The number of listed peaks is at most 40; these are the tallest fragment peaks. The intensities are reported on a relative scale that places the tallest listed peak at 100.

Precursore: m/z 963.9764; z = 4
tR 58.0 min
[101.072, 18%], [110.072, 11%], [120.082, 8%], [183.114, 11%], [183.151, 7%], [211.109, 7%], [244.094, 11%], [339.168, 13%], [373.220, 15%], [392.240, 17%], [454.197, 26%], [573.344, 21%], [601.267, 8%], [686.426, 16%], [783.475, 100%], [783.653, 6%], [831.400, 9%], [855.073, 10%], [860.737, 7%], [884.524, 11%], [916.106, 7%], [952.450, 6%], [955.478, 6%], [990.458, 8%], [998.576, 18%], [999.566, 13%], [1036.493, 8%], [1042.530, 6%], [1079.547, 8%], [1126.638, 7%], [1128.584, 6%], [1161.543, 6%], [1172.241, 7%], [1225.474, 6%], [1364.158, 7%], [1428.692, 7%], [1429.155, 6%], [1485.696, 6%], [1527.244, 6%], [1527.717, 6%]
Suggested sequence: (-17.03)-QVQDFEENDHPNRVLEHLHSTAFQNTPLSLPTR, good, 90%
PTMs: cyclisation to pyroglutamate on the N-terminus; Elemental formula: C168H254N50O55; Calculated monoisotopic mass: 3851.8616 Da; Bond coverage: 13 of 32; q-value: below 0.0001; Species: Saccharomyces cerevisiae; Observed mass: 3851.876 Da; Order not fixed by the main ion series: Q1-V2, E6-H10, P11-A22, S29-L30, P31-R33
Interpreted peaks: 101.072 = immonium Q; 110.072 = immonium H; 120.082 = immonium F; 183.114 = a2; 211.109 = b2; 244.094 = int(QD); 339.168 = b3; 373.220 = y3; 392.240 = y7^2+; 454.197 = b4; 573.344 = y5; 601.267 = b5; 686.426 = y6; 783.475 = y7; 860.737 = b22^3+; 884.524 = y8; 952.450 = b24^3+; 990.458 = b25^3+; 998.576 = y9; 1126.638 = y10; 1172.241 = y30^3+; 1225.474 = b10

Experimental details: The sample derives from Saccharomyces cerevisiae. Conditions of this sample: material: mitochondria; genotype: wild type; method: Orbitrap Exploris 480, DDA positive mode. Digestion was done with trypsin. Fragmented by HCD.